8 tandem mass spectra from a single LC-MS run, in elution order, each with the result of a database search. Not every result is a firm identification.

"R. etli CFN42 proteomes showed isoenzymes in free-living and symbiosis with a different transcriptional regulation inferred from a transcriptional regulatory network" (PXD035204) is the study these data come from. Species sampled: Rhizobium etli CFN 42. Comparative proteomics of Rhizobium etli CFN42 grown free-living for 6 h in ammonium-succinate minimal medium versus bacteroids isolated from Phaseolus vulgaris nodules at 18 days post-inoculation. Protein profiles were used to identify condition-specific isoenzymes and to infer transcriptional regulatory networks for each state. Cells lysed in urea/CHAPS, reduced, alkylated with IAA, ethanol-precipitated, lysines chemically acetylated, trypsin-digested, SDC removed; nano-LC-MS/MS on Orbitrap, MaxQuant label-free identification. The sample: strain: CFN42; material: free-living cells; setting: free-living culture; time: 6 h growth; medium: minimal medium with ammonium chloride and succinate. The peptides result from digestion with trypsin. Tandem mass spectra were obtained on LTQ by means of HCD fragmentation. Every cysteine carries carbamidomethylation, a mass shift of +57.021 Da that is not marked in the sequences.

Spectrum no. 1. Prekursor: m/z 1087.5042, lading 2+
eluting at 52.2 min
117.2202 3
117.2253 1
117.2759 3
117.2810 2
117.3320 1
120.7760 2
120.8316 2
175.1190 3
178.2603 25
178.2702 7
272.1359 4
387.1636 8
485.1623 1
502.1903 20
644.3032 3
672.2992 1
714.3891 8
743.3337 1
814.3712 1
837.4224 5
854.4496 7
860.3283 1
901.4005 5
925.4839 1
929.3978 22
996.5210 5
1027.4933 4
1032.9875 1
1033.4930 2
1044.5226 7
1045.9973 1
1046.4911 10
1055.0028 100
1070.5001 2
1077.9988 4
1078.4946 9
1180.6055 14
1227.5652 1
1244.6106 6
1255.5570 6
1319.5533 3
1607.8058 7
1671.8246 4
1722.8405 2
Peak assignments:
* 1055.0028 = p-CH4SO²⁺
* 929.3978 = b9
* 502.1903 = b4
* 1180.6055 = y12-CH4SO
* 1078.4946 = p-NH3²⁺
* 387.1636 = b3
* 854.4496 = y8
* 1255.5570 = b13-CH4SO
* 1244.6106 = y12
* 837.4224 = y8-NH3
* 996.5210 = y10
* 901.4005 = a9
* 1077.9988 = p-H2O²⁺
* 1671.8246 = y17
* 272.1359 = b2
* 175.1190 = y1
* 1319.5533 = b13
* 644.3032 = a6
* 1722.8405 = y18-CH4SO
* 743.3337 = b7
* 925.4839 = y9
* 672.2992 = b6
* 485.1623 = b4-NH3
* 814.3712 = b8
Proposed peptide: RDDDAVAADM[+15.9949]TAAPPAASQQR selected as M+1 (prob. 0.99)
PTMs: oxidation on M10; Formula: C86H141N29O35S

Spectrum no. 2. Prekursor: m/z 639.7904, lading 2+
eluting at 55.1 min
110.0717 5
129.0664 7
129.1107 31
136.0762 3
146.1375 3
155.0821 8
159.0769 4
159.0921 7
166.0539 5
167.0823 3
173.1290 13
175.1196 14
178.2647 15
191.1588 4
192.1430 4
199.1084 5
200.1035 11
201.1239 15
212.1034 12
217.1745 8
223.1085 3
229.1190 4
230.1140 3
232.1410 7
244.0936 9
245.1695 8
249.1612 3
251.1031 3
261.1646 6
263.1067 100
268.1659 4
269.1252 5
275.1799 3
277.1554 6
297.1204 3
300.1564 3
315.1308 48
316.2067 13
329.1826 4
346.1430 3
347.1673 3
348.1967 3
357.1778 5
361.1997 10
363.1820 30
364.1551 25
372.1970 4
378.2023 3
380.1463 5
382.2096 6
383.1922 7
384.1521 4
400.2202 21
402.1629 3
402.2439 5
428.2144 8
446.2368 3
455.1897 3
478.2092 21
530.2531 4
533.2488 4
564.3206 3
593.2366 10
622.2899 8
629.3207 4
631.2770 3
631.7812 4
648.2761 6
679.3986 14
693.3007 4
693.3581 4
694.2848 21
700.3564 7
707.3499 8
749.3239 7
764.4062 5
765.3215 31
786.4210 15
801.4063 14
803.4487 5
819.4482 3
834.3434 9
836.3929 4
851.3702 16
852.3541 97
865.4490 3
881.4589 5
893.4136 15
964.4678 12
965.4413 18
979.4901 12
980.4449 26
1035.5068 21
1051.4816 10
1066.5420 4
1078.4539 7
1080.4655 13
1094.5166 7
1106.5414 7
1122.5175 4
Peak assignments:
* 315.1308 = b4
* 363.1820 = y3
* 400.2202 = a5
* 478.2092 = y4
* 851.3702 = y8
* 175.1196 = y1
* 200.1035 = b3
* 834.3434 = y8-NH3
* 428.2144 = b5
* 129.0664 = b2
* 631.7812 = p-NH3²⁺ isotope
* 693.3007 = y6
* 631.2770 = p-NH3²⁺
* 297.1204 = b4-H2O
Proposed peptide: AGADISATNN[+0.9840]GMR (prob. 0.99)
PTMs: deamidation on N10; Formula: C49H83N17O21S

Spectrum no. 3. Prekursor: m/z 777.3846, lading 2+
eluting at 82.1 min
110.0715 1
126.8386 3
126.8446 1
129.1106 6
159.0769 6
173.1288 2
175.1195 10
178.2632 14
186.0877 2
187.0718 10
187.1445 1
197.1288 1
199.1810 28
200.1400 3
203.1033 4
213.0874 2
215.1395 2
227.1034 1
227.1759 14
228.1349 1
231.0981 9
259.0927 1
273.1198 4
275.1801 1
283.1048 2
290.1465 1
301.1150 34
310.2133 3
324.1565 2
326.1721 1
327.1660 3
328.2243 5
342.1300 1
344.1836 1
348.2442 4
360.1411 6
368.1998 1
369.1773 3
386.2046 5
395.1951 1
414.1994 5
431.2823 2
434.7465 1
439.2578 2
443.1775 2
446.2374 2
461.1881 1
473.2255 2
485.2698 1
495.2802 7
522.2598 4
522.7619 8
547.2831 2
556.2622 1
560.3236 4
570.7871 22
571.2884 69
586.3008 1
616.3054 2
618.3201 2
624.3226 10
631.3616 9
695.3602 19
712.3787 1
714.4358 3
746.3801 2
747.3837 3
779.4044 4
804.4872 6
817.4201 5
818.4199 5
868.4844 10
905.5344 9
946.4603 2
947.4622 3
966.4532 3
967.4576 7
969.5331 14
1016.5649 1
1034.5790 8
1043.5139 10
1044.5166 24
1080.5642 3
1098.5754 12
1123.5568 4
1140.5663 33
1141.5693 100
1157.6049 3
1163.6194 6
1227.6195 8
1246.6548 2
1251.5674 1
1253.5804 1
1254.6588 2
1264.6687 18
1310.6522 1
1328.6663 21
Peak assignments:
* 301.1150 = b3
* 1140.5663 = y11
* 570.7871 = y11²⁺
* 175.1195 = y1
* 1043.5139 = y10
* 187.0718 = b2
* 159.0769 = a2
* 818.4199 = y8 isotope
* 817.4201 = y8
* 414.1994 = b4
* 386.2046 = a4
* 522.2598 = y10²⁺
* 273.1198 = a3
* 618.3201 = y6
* 283.1048 = b3-H2O
* 547.2831 = y5
* 946.4603 = y9
* 746.3801 = y7
* 324.1565 = internal PPE
* 446.2374 = y4
* 290.1465 = y2
* 395.1951 = internal PPEA
Proposed peptide: N[+0.9840]ANLPPEAQATGVDR (prob. 0.80); or NAN[+0.9840]LPPEAQATGVDR (prob. 0.15)
The fragments leave the site open.

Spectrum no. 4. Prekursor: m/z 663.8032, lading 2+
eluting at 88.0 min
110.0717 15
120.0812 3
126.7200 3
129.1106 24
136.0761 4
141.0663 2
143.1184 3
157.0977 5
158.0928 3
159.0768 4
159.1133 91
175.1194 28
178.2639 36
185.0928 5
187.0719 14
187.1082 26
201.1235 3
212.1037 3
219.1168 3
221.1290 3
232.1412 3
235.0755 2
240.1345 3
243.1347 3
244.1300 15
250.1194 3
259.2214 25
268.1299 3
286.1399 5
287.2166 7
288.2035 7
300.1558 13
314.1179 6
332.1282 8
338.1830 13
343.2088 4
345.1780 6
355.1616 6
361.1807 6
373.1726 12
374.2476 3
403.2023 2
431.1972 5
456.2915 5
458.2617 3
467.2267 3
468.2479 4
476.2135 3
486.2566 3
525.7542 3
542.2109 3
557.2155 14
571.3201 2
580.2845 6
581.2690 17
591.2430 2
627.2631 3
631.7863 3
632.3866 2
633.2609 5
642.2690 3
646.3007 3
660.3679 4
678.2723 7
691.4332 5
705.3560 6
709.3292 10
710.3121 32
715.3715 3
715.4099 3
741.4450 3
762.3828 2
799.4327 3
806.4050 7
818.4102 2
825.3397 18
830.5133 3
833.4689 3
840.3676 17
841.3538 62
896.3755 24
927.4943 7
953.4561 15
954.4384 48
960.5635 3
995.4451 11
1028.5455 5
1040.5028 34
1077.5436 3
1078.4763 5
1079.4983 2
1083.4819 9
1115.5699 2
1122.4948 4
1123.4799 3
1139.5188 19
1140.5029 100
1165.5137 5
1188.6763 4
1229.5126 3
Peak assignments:
* 1140.5029 = y9
* 159.1133 = a2
* 841.3538 = y6
* 954.4384 = y7
* 710.3121 = y5
* 175.1194 = y1
* 187.1082 = b2
* 581.2690 = y4
* 244.1300 = b3
* 187.0719 = internal GE
* 300.1558 = internal GEL
* 338.1830 = y2
* 373.1726 = b4
* 1083.4819 = y8
* 355.1616 = b4-H2O
* 345.1780 = a4
* 286.1399 = internal VGE
* 157.0977 = internal VG
* 431.1972 = internal GELM
* 136.0761 = Imm-Y
* 159.0768 = internal GE-CO
* 468.2479 = b5-H2O
* 1122.4948 = y9-H2O
* 243.1347 = internal EL
* 458.2617 = a5
* 467.2267 = y3
* 1123.4799 = y9-NH3
* 158.0928 = y1-NH3
* 486.2566 = b5
* 268.1299 = internal VGE-H2O
Proposed peptide: SVGELMENQ[+0.9840]YR (prob. 0.95)
PTMs: deamidation on Q9; Formula: C55H87N15O21S

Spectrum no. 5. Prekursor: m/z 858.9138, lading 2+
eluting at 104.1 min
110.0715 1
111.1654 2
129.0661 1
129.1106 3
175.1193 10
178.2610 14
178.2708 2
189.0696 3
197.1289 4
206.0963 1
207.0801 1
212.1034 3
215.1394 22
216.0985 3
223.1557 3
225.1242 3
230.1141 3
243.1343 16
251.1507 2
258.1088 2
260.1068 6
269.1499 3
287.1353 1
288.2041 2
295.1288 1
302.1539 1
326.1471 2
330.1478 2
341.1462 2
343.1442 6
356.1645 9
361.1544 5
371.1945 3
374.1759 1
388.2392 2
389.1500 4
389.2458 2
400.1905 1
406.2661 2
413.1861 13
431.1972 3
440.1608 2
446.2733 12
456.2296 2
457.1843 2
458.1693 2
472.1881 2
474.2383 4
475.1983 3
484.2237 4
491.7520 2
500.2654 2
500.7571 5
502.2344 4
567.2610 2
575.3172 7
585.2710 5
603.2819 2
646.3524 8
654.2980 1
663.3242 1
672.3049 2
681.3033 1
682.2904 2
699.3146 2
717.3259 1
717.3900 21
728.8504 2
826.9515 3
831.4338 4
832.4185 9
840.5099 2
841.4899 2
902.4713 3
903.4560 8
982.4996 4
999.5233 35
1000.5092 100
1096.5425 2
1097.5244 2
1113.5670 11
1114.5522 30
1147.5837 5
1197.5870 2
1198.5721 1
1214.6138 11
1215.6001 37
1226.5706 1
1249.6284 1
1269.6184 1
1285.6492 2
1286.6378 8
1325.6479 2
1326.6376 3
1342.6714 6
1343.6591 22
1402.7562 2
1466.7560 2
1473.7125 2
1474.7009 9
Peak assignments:
* 1000.5092 = y10
* 1215.6001 = y12
* 1114.5522 = y11
* 1343.6591 = y14
* 215.1394 = a2
* 717.3900 = y7
* 243.1343 = b2
* 413.1861 = b4-H2O
* 446.2733 = y4
* 175.1193 = y1
* 832.4185 = y8
* 1474.7009 = y15
* 356.1645 = b3-H2O
* 646.3524 = y6
* 1286.6378 = y13
* 903.4560 = y9
* 575.3172 = y5
* 260.1068 = internal MGA
* 500.7571 = y10²⁺
* 585.2710 = b6-H2O
* 361.1544 = internal MGAT
* 484.2237 = b5-H2O
* 982.4996 = y10-H2O
* 474.2383 = a5
* 502.2344 = b5
* 431.1972 = b4
* 216.0985 = internal TN
* 189.0696 = internal MG
* 225.1242 = b2-H2O
* 230.1141 = internal GAT
* 212.1034 = internal NP
* 1326.6376 = y14-NH3
* 1097.5244 = y11-NH3
* 258.1088 = internal AN[+0.9840]A
* 699.3146 = b7-H2O
* 288.2041 = y2
* 491.7520 = y10-H2O²⁺
* 603.2819 = b6
* 1197.5870 = y12-H2O
* 728.8504 = y15-H2O²⁺
* 1096.5425 = y11-H2O
* 1325.6479 = y14-H2O
* 302.1539 = internal IMG
* 374.1759 = b3
* 1269.6184 = y13-NH3
* 1198.5721 = y12-NH3
* 717.3259 = b7
* 663.3242 = y14-H2O²⁺
* 287.1353 = internal ATN
* 129.0661 = internal GA
Proposed peptide: EIMGATNPAN[+0.9840]AAEGTIR (prob. 0.98)
PTMs: deamidation on N10; Formula: C70H117N21O27S

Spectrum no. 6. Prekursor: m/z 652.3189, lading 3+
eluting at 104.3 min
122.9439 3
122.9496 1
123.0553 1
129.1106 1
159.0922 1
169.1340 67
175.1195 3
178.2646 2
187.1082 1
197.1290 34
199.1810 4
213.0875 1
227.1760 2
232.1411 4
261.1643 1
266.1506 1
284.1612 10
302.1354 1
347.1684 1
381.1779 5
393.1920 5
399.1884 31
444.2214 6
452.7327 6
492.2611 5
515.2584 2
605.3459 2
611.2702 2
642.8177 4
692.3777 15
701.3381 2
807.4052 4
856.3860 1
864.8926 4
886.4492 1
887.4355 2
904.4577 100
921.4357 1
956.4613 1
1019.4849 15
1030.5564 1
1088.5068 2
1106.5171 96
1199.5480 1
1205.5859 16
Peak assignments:
* 444.2214 = y4
* 199.1810 = a2
* 864.8926 = y16²⁺
* 232.1411 = y2
* 175.1195 = y1
* 227.1760 = b2
* 701.3381 = y6
* 515.2584 = y5
* 956.4613 = y9
* 347.1684 = y3
* 159.0922 = Imm-W
* 1199.5480 = y11
* 856.3860 = y16-NH3²⁺
* 921.4357 = y17²⁺
Proposed peptide: ILTSGFHNEGPTWAPN[+0.9840]GR (prob. 0.90)
PTMs: deamidation on N16; Formula: C87H127N25O27

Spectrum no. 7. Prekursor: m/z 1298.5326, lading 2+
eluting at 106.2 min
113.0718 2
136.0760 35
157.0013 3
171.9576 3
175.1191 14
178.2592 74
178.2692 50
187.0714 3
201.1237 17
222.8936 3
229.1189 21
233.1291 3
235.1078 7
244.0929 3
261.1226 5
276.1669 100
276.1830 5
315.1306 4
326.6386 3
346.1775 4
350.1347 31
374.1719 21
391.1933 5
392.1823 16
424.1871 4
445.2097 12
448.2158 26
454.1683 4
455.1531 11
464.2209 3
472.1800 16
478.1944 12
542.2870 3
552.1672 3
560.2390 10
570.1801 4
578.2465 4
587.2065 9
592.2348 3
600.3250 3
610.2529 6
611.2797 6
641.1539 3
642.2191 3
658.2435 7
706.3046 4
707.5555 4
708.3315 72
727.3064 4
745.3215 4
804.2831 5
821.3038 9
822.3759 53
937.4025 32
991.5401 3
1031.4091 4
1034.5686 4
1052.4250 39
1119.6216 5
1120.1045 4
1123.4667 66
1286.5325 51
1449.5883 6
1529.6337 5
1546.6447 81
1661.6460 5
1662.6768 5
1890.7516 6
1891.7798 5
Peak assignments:
* 276.1669 = y2
* 1546.6447 = y13
* 708.3315 = y6
* 1123.4667 = y10
* 822.3759 = y7
* 1286.5325 = y11
* 1052.4250 = y9
* 136.0760 = Imm-Y
* 937.4025 = y8
* 350.1347 = internal YAD
* 448.2158 = y4
* 229.1189 = b2
* 374.1719 = b3-H2O
* 201.1237 = a2
* 392.1823 = b3
* 175.1191 = y1
* 445.2097 = b4-H2O
* 478.1944 = internal YADQ
* 560.2390 = b5-H2O
* 235.1078 = internal YA
* 610.2529 = internal PYYAD
* 611.2797 = y5
* 1449.5883 = y12
* 261.1226 = internal PY
* 391.1933 = y3
* 315.1306 = internal ADQ
* 578.2465 = b5
* 1031.4091 = b10-H2O
* 745.3215 = b7-H2O
* 706.3046 = b6
* 424.1871 = internal PYY
* 233.1291 = internal PY-CO
* 187.0714 = internal AD
* 244.0929 = internal DQ
Proposed peptide: EVYADQGGNDPYYADDNPYGDTR selected as M+1 (prob. 0.99)
PTMs: none; Formula: C111H151N29O44

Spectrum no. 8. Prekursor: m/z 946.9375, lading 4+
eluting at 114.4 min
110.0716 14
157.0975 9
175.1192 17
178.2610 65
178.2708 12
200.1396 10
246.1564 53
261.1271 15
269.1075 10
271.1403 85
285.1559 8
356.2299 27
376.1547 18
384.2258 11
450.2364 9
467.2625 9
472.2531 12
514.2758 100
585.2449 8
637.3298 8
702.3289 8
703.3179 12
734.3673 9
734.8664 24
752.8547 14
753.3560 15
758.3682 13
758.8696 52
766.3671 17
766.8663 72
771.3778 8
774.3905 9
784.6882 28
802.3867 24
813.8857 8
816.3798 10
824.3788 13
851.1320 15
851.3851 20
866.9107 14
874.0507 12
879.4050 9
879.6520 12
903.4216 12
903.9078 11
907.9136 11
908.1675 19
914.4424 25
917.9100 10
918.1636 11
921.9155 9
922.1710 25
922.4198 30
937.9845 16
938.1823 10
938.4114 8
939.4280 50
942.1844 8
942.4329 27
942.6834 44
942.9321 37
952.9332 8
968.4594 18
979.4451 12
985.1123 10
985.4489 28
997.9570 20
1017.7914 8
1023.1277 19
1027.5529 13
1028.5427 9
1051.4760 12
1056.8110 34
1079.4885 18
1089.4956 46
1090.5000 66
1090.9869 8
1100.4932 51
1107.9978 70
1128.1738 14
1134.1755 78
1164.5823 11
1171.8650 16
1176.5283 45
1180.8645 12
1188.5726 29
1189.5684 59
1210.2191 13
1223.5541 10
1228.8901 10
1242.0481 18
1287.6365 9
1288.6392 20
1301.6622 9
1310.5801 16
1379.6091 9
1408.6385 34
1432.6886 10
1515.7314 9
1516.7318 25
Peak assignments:
* 514.2758 = y9²⁺
* 271.1403 = b3
* 1134.1755 = y29³⁺
* 1107.9978 = y19²⁺
* 246.1564 = y2
* 1100.4932 = y28³⁺
* 939.4280 = y24³⁺
* 1176.5283 = y20²⁺
* 942.6834 = p-NH3⁴⁺ isotope
* 942.9321 = p-NH3⁴⁺ 2nd isotope
* 1056.8110 = y27³⁺
* 1408.6385 = y24²⁺
* 922.4198 = y32⁴⁺ 2nd isotope
* 985.4489 = y25³⁺ isotope
* 784.6882 = y20³⁺
* 356.2299 = a4
* 942.4329 = p-NH3⁴⁺
* 922.1710 = y32⁴⁺ isotope
* 802.3867 = y14²⁺
* 997.9570 = y17²⁺
* 1023.1277 = y26³⁺
* 1079.4885 = y18²⁺
* 968.4594 = b9
* 1242.0481 = y21²⁺
* 175.1192 = y1
* 1310.5801 = y22²⁺
* 1171.8650 = y30³⁺
* 753.3560 = y13²⁺ isotope
* 110.0716 = Imm-H
* 752.8547 = y13²⁺
* 866.9107 = y15²⁺
* 1027.5529 = y9
* 472.2531 = y4
* 874.0507 = y22³⁺
* 384.2258 = b4
* 1164.5823 = b11
* 1432.6886 = b13
* 1228.8901 = y32³⁺
* 985.1123 = y25³⁺
* 269.1075 = internal HM
* 467.2625 = b5-H2O
* 921.9155 = y32⁴⁺
* 157.0975 = b2
* 942.1844 = p-H2O⁴⁺
* 1090.9869 = b19²⁺
* 813.8857 = b15²⁺
* 285.1559 = internal GNL
* 702.3289 = y12²⁺
* 952.9332 = b17²⁺
Proposed peptide: VGNLTMTNHPVHMHGYDFEVTCTDGGWVRPEAR selected as M+1 (prob. 0.99)
PTMs: only the fixed ones; Formula: C163H243N49O50S3